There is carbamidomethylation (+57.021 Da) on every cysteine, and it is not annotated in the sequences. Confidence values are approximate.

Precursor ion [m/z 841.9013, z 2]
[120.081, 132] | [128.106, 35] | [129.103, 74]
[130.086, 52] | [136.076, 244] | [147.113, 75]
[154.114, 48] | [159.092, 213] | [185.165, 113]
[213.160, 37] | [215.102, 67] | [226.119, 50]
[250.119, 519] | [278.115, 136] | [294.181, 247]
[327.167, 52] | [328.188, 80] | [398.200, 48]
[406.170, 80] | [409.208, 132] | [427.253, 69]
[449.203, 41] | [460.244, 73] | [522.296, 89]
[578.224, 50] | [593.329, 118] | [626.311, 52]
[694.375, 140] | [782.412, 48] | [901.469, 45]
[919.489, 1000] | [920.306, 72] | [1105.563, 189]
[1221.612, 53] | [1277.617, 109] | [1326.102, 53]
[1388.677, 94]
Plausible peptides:
1) NYQGDWPQTAIDFK, 0.90
Modified residues: none
Intensity explained: 82%
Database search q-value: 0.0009
Neutral mass: 1681.788 Da
Assignments: [(120.081, "immonium F"), (129.103, "y1-H2O"), (130.086, "y1-NH3"), (136.076, "immonium Y"), (147.113, "y1"), (159.092, "immonium W"), (226.119, "int. PQ"), (250.119, "a2"), (278.115, "b2"), (294.181, "y2"), (327.167, "int. PQT"), (406.170, "b3"), (409.208, "y3"), (460.244, "y8^2"), (522.296, "y4"), (578.224, "b5"), (593.329, "y5"), (626.311, "int. PQTAID"), (694.375, "y6"), (901.469, "y8-H2O"), (919.489, "y8"), (1105.563, "y9"), (1277.617, "y11")]

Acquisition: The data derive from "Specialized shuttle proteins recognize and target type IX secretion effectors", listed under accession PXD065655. This sample is of Flavobacterium johnsoniae origin. Sample details: strain: CJ1827 (streptomycin-resistant derivative of ATCC 17061); material: cell lysate; medium: Casitone Yeast Extract (CYE); extract: anti-GFP co-immunoprecipitation after DSSO cross-linking. The enzyme used for digestion was trypsin. Mass spectrometer used: Q Exactive Plus. The software merged each recognised isotope cluster into one peak at charge 1.